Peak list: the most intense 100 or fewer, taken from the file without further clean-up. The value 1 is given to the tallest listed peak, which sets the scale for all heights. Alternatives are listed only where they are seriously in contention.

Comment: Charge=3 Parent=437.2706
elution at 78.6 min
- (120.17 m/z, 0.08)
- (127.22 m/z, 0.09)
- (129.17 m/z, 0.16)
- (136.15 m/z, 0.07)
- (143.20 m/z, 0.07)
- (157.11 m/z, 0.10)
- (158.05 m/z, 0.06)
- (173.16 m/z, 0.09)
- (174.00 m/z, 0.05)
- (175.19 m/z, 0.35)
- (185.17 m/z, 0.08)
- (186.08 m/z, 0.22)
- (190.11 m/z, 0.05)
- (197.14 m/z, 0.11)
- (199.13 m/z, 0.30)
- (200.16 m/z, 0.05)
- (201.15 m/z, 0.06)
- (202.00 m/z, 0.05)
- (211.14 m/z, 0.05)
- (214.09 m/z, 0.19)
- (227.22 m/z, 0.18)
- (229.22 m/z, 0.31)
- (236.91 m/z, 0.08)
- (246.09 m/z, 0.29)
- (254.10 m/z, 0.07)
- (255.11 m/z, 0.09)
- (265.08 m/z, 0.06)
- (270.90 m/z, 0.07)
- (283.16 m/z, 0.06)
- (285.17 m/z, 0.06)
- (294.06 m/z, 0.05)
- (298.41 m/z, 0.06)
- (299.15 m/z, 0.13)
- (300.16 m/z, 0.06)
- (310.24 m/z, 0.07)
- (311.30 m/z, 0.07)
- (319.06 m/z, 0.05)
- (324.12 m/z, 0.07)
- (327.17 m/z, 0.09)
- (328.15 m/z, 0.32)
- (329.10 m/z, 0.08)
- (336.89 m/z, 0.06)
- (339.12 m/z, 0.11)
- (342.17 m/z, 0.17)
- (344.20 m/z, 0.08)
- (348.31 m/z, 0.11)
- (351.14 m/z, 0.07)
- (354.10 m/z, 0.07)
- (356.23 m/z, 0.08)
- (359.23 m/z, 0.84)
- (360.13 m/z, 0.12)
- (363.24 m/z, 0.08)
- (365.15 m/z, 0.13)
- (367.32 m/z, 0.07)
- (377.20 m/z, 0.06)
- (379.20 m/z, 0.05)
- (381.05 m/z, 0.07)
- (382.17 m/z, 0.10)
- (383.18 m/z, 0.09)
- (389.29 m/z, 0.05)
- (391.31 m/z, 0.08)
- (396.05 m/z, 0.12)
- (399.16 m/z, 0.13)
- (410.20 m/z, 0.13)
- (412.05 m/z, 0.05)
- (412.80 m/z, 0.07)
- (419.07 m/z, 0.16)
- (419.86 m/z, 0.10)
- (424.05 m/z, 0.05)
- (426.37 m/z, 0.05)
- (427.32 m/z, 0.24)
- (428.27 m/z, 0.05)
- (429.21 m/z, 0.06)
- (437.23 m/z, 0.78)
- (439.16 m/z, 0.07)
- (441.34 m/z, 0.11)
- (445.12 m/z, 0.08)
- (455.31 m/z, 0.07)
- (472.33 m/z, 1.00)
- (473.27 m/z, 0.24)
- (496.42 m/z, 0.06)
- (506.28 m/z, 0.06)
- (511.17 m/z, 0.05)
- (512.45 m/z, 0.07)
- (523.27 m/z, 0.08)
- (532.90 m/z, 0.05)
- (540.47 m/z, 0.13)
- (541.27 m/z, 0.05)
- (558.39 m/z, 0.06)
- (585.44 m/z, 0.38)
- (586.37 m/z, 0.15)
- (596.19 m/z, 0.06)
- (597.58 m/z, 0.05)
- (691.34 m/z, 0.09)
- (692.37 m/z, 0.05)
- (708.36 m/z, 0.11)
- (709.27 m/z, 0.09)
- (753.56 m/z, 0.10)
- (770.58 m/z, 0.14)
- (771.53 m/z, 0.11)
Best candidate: VNNVLGQILLAR
Confidence in the match: 0.99
Mass error: +1.7 ppm; Matched intensity: 41%; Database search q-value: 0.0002; From protein: Tryptophan synthase beta chain (trpB, B7L1H4); Position in protein: 107-118; Observed mass: 1308.790 Da; Order taken from the database: V1-N2
Annotation: y1-18 (157.11), y1 (175.19), a2 (186.08), b2-17 (197.14), b2 (214.09), y4^2 (236.91), y2 (246.09), b6^2 (299.15), b3 (328.15), y3 (359.23), y3 iso1 (360.13), b7^2 (363.24), b4-17 (410.20), b4 (427.32), b4 iso1 (428.27), y4 (472.33), y4 iso1 (473.27), y5 (585.44), y5 iso1 (586.37), y7 (770.58)

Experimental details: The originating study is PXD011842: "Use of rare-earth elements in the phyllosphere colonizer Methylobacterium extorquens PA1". The sample comes from Methylorubrum extorquens PA1. Sample details: strain: PA1; material: bacterial cells. Digested with trypsin. Instrument used: Orbitrap Fusion. Fragmentation used: HCD. The fragment scans are low resolution (about ±0.5 m/z).